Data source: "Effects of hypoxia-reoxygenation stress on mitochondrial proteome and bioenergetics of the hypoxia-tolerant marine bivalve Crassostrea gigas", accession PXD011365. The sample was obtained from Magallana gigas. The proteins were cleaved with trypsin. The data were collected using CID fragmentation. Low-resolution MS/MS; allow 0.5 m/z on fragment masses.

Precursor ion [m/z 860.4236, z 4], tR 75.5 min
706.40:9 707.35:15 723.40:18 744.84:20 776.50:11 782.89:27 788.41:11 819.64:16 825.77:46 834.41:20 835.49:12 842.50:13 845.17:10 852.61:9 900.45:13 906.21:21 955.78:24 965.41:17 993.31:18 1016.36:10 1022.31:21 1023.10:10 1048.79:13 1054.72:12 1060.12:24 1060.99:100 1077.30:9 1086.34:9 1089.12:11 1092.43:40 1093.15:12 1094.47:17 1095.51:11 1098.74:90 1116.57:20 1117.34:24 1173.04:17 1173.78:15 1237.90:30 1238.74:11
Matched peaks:
723.40 y6
965.41 y8 +LE
1094.47 y9 +E
1060.12 b19 2+
1116.57 b20 2+ +L
1173.04 b21 2+ +L
1237.90 b22 2+ +E
825.77 b22 3+
1095.51 y9 isotope
Call: IM(+15.99)KPQGEKPDEFESSISQALLELEM(+15.99)NSDLK
Match probability: 90%
Modifications: oxidation on M2 and oxidation on M25
Calculated monoisotopic mass: 3437.6582 Da
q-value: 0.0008